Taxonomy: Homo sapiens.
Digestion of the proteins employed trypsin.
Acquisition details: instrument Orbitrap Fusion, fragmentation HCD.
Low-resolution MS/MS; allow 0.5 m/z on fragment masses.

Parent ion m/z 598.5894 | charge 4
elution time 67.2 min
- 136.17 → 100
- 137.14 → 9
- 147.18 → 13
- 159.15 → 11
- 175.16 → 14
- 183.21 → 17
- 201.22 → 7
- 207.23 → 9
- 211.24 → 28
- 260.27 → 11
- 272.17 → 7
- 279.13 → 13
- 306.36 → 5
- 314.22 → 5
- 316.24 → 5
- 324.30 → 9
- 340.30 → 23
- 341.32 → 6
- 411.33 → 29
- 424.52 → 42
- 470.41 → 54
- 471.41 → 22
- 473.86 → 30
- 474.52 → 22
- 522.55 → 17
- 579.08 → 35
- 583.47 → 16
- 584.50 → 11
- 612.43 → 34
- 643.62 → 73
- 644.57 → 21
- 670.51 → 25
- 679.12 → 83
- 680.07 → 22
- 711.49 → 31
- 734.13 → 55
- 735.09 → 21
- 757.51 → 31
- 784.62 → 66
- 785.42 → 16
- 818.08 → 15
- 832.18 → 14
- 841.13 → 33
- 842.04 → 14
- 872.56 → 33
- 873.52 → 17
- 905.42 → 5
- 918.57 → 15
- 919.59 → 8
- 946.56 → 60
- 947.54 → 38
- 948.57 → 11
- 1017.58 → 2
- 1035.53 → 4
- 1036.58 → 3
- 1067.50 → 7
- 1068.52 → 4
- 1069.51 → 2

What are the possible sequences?
LRNQVVHVPLEAYDSSLPLIK
Confidence: 99%

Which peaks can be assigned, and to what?
147.18 (y1) | 260.27 (y2) | 470.41 (y4) | 583.47 (y5) | 670.51 (y6) | 757.51 (y7) | 872.56 (y8) | 1035.53 (y9) | 306.36 (b5 2+) | 424.52 (b7 2+) | 946.56 (b8) | 473.86 (b8 2+) | 522.55 (b9 2+) | 579.08 (b10 2+) | 643.62 (b11 2+) | 679.12 (b12 2+) | 818.08 (b14 2+) | 905.42 (b16 2+) | 711.49 (b19 3+) | 1017.58 (y9-H2O) | 918.57 (a8) | 136.17 (Y immonium) | 471.41 (y4 isotope) | 873.52 (y8 isotope) | 947.54 (b8 isotope) | 1036.58 (y9 isotope)

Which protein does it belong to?
Serine/threonine-protein kinase MRCK beta (CDC42BPB, Q9Y5S2), residues 1221 to 1241.